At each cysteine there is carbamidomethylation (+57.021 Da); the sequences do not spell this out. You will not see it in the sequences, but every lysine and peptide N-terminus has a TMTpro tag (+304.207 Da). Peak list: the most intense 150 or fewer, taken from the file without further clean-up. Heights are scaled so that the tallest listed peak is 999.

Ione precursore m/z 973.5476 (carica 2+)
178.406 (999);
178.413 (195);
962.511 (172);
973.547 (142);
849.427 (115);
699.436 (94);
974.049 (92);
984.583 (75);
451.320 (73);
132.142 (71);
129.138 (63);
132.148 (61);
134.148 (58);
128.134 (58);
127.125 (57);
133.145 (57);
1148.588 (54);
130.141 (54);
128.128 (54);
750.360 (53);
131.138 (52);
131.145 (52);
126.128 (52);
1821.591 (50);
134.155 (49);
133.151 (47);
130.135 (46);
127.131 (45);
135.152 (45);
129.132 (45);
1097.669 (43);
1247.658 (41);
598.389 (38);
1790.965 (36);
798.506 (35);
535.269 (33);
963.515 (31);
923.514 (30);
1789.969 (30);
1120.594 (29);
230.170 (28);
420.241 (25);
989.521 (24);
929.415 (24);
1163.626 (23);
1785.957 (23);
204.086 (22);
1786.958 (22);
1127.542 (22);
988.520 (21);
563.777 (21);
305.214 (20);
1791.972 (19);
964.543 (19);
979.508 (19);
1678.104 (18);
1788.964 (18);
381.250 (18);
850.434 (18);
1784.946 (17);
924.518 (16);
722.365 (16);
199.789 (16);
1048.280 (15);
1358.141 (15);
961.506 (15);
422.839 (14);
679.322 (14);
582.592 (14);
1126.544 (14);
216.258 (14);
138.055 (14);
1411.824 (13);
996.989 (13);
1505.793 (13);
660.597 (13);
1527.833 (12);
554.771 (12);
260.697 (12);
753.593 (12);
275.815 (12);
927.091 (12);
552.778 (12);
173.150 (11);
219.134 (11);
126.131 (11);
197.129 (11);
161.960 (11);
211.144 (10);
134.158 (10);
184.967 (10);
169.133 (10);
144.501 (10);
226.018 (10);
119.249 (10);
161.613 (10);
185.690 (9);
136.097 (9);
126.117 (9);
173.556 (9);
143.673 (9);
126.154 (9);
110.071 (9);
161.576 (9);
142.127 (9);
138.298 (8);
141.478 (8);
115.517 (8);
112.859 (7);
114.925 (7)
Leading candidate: DDGSAVIWVTFK
Posterior probability: 99%
Calculated monoisotopic mass: 1945.0806 Da; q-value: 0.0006; Organism: Homo sapiens; Neutral mass: 1945.081 Da; Residues the ladder does not order: G3-S4
Peak assignments:
| m/z | ion |
|---|---|
| 126.117 | reporter ion |
| 126.128 | reporter ion |
| 126.131 | reporter ion |
| 127.125 | reporter ion |
| 127.131 | reporter ion |
| 128.128 | reporter ion |
| 128.134 | reporter ion |
| 129.132 | reporter ion |
| 129.138 | reporter ion |
| 130.135 | reporter ion |
| 130.141 | reporter ion |
| 131.138 | reporter ion |
| 131.145 | reporter ion |
| 132.142 | reporter ion |
| 132.148 | reporter ion |
| 133.145 | reporter ion |
| 133.151 | reporter ion |
| 134.148 | reporter ion |
| 134.155 | reporter ion |
| 134.158 | reporter ion |
| 135.152 | reporter ion |
| 305.214 | whole tag |
| 420.241 | b1 |
| 451.320 | y1 |
| 535.269 | b2 |
| 598.389 | y2 |
| 679.322 | b4 |
| 699.436 | y3 |
| 722.365 | a5 |
| 750.360 | b5 |
| 798.506 | y4 |
| 849.427 | b6 |
| 850.434 | b6 M+1 |
| 962.511 | b7 |
| 963.515 | b7 M+1 |
| 964.543 | prec-H2O++ |
| 973.547 | prec++ |
| 974.049 | prec++ M+1 |
| 984.583 | y5 |
| 1097.669 | y6 |
| 1120.594 | a8 |
| 1148.588 | b8 |
| 1247.658 | b9 |
| 1411.824 | y10 |

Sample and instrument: The sample analysed here came from Homo sapiens. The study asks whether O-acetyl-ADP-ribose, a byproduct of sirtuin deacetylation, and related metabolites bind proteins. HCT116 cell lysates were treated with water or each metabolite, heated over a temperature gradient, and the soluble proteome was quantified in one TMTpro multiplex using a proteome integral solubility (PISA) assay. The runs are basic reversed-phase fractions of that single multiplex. Recorded for this sample: strain: HCT116; material: cell lysate; extract: soluble fraction after 48-58 °C heat gradient; multiplexed treatments: water control, O-acetyl-ADP-ribose, ADP-ribose, nicotinamide, NAD, AMP (1 mM each). Protease used: trypsin. Precursors were fragmented using HCD; instrument: Orbitrap Fusion Lumos.